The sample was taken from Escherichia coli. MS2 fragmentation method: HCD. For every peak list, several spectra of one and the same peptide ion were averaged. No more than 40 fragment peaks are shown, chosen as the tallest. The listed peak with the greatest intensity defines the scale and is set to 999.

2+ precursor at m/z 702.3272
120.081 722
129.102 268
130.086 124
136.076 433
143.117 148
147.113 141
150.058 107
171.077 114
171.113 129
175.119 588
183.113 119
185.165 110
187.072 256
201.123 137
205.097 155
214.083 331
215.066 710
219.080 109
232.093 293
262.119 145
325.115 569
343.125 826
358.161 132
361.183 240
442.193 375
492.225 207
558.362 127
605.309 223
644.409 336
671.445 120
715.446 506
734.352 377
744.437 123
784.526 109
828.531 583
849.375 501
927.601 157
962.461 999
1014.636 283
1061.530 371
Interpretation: [Formyl]-DAQVLDELMGER
Posterior probability: 99%
Monoisotopic mass: 1402.6398 Da
Bond coverage: 9 of 11
Protein match: Polyribonucleotide nucleotidyltransferase (pnp, P05055)
Taxon: Escherichia coli
Assignments: y1 (175.119); y3 (361.183); y4 (492.225); y5 (605.309); y6 (734.352); y7 (849.375); y8 (962.461); y9 (1061.530); b2 (215.066); b3 (343.125); b4 (442.193); b3-H2O (325.115); a2 (187.072); internal LDE (358.161)